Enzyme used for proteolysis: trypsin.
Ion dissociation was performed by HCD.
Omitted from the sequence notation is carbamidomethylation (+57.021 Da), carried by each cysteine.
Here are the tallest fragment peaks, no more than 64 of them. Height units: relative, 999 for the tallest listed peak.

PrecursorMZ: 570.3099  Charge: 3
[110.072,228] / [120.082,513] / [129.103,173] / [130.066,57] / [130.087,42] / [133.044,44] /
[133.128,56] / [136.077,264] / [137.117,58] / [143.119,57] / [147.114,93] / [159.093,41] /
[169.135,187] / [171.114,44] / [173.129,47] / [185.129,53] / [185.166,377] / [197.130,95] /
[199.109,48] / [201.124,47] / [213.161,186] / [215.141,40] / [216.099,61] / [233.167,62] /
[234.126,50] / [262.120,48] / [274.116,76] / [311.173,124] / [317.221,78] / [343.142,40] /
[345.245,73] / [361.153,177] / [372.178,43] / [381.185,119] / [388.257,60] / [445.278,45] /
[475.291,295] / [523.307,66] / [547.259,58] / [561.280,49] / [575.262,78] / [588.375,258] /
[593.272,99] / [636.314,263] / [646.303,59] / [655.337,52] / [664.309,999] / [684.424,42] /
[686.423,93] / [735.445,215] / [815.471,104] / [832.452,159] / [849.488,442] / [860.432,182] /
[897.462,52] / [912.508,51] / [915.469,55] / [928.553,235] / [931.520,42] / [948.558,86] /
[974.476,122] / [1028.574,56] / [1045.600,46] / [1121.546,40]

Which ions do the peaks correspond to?
y1 +K at 147.11, y3 +GL at 317.22, y4 +A at 388.26, y5 +S at 475.29, y6 +I at 588.38, y7 +F at 735.45, y8 +N at 849.49, y9 +V at 948.56, y10++ +P at 523.31, b5 at 593.27, b6 +A at 664.31, b7++ +P at 381.19, b8 +V at 860.43, b9 +N at 974.48, b10 +F at 1121.55, b10++ at 561.28, y1-H2O at 129.10, y1-NH3 at 130.09, b5-H2O at 575.26, b6-H2O at 646.30, b7-H2O++ at 372.18, a6 at 636.31, int GL-CO at 143.12, int PV-CO at 169.14, int GL at 171.11, int IS-CO at 173.13, int PV at 197.13, int IS at 201.12, int SAG at 216.10, int NF-CO at 234.13, int NF at 262.12, int PVN at 311.17, immonium F at 120.08, immonium Y at 136.08

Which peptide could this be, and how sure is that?
ARDYSAPVNFISAGLK - near certain, 99%

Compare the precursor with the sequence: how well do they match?
That is an error of +7.9 ppm, since the calculated m/z is 570.3054.

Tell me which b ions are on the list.
b5, b6, b7, b8, b9 and b10.